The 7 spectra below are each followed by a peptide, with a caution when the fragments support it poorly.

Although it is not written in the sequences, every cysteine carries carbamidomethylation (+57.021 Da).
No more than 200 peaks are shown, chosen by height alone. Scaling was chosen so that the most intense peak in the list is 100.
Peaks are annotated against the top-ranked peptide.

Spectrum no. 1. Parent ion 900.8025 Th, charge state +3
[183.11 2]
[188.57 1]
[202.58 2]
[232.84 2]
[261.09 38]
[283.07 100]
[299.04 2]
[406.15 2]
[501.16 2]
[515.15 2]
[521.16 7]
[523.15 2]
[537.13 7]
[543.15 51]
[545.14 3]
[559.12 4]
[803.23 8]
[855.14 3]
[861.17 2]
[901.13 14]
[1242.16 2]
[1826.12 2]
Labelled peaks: nothing assigned
Candidates: no reliable match

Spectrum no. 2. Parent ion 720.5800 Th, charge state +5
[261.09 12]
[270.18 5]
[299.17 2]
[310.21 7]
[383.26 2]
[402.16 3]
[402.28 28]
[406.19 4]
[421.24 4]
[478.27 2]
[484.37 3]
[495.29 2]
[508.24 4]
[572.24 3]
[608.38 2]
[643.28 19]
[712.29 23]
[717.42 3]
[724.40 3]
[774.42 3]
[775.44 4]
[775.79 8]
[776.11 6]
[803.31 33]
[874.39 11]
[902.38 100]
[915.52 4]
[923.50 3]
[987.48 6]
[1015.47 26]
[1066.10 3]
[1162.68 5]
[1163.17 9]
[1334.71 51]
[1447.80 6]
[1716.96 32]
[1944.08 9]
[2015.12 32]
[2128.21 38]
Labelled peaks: nothing assigned
Candidates: unknown

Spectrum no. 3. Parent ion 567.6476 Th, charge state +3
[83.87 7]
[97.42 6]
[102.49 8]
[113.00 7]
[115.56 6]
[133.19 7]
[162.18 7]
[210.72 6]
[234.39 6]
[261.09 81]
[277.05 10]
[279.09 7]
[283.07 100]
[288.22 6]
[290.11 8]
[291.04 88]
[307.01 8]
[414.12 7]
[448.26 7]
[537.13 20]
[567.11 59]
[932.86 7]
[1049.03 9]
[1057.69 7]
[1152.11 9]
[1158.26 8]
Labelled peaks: nothing assigned
Candidates: not identified

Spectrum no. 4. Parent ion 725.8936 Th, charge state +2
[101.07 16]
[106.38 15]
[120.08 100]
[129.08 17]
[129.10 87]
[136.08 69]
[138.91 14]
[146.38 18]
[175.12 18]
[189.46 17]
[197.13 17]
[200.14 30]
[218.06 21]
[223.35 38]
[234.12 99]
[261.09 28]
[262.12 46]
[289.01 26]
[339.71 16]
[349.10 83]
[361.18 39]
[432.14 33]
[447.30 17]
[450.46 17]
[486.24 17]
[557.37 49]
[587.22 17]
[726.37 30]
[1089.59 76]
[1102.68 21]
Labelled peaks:
557.37: y5+
1102.68: y10+
218.06: b2+ +CG
349.10: b3+ +M
129.10: y1-H2O+
432.14: b4-H2O+
120.08: imm F
Candidates:
* CGMTVVFVPTVIK	70%

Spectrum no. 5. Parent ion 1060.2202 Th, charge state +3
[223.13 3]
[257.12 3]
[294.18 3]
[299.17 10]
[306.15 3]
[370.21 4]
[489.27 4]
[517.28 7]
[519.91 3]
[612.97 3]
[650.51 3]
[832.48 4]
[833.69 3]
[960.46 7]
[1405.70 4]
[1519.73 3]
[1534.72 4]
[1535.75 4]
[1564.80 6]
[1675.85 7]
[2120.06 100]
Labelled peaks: nothing assigned
Candidates: none found

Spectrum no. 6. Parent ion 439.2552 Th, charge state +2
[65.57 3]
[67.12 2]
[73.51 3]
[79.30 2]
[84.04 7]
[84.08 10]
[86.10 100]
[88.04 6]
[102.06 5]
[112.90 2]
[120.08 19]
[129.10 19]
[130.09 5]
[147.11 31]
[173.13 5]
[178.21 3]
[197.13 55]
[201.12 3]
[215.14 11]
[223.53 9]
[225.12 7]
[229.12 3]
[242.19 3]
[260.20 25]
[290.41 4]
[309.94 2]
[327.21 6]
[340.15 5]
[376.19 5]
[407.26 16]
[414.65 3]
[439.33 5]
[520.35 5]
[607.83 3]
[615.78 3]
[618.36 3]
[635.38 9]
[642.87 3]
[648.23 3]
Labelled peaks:
147.11: y1+ +K
260.20: y2+ +L
407.26: y3+ +F
520.35: y4+ +L
635.38: y5+ +D
129.10: y1-H2O+
130.09: y1-NH3+
242.19: y2-H2O+
225.12: b2-H2O+
340.15: b3-H2O+
102.06: a1+
215.14: a2+
201.12: internal-LD-CO
229.12: internal-LD
84.04: imm E-H2O
84.08: imm K-NH3
86.10: imm L/I
88.04: imm D
120.08: imm F
Candidates:
* ELDLFLK	95%
Mods: none
Bond coverage: 5 of 6
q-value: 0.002
Protein: DNA topoisomerase (ATP-hydrolyzing) (top6A, A0A060HVM6)
Residues: 329-335
Order not fixed by the main ion series: E1-L2

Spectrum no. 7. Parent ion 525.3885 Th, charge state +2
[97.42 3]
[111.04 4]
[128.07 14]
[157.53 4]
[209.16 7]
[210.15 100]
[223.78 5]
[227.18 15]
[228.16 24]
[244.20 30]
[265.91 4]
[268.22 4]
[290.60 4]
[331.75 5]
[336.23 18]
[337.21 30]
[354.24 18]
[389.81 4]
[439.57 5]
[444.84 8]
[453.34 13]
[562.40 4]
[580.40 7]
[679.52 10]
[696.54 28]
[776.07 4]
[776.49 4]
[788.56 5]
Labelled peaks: nothing assigned
Candidates: unassigned

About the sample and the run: Origin (species): Nitrososphaera viennensis EN76. Protease used: trypsin. MS/MS acquired on Q Exactive Plus. Note that fragments of known charge are reported as if singly charged.